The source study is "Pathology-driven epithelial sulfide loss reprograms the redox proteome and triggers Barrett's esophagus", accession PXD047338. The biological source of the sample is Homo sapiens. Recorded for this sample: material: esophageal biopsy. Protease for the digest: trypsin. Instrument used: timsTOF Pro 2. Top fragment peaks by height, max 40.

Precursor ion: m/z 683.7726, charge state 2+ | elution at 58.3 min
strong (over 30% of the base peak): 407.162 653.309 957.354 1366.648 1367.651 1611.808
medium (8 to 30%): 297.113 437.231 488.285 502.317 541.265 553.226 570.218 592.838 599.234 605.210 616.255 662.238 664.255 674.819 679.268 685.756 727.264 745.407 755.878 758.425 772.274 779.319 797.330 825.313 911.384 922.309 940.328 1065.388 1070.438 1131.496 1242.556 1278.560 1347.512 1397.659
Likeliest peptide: DYQYSDQGIDY
Conf.: very high, 99%
PTMs: none; Chemical formula: C60H79N13O24; Calculated monoisotopic mass: 1365.5361 Da; Explained intensity: 24%; Bond coverage: 4 of 10; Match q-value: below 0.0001; Protein match: Calponin-3 (CNN3, Q15417); Species: Homo sapiens; Neutral mass: 1365.531 Da; Residues the ladder does not order: D1-Y4, S5-D6, Q7-G8, D10-Y11
Explained peaks: 570.218 -> b4; 772.274 -> b6; 779.319 -> y7-H2O; 797.330 -> y7; 940.328 -> b8-NH3; 957.354 -> b8; 1070.438 -> b9